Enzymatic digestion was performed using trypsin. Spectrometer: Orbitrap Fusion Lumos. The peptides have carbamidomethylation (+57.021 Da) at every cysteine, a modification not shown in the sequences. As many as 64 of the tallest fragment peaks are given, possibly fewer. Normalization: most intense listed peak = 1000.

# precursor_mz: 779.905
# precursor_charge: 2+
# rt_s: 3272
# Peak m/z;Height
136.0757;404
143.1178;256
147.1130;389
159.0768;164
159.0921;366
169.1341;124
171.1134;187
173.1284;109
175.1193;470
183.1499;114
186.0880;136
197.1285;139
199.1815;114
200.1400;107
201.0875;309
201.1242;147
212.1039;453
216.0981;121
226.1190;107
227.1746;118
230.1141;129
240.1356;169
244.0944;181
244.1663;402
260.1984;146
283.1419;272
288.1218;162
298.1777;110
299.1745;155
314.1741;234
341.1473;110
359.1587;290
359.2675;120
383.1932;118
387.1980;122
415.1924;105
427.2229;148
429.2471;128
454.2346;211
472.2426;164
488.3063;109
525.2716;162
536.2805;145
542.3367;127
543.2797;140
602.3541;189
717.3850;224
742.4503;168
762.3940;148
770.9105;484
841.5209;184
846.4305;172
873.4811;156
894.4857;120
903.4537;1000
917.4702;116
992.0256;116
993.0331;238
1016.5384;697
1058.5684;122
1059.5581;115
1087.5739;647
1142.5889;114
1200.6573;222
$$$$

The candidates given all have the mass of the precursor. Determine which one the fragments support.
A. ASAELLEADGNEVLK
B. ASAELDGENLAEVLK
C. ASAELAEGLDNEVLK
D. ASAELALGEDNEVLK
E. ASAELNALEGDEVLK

D, that is, ASAELALGEDNEVLK.

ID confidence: near certain, 99%
Assigned peaks: y1 at 147.1130, y2 at 260.1984, y3 at 359.2675, y4 at 488.3063, y5 at 602.3541, y6 at 717.3850, y7 at 846.4305, y8 at 903.4537, y9 at 1016.5384, y10 at 1087.5739, y11 at 1200.6573, b2 at 159.0768, b3 at 230.1141, b4 at 359.1587, b5 at 472.2426, b6 at 543.2797, b3-H2O at 212.1039, b4-H2O at 341.1473, b5-H2O at 454.2346, b6-H2O at 525.2716, parent-H2O++ at 770.9105, int(LG-CO) at 143.1178, int(LG) at 171.1134, int(AE) at 201.0875, int(NE-CO) at 216.0981, int(NE) at 244.0944, int(SAE) at 288.1218, int(AEL) at 314.1741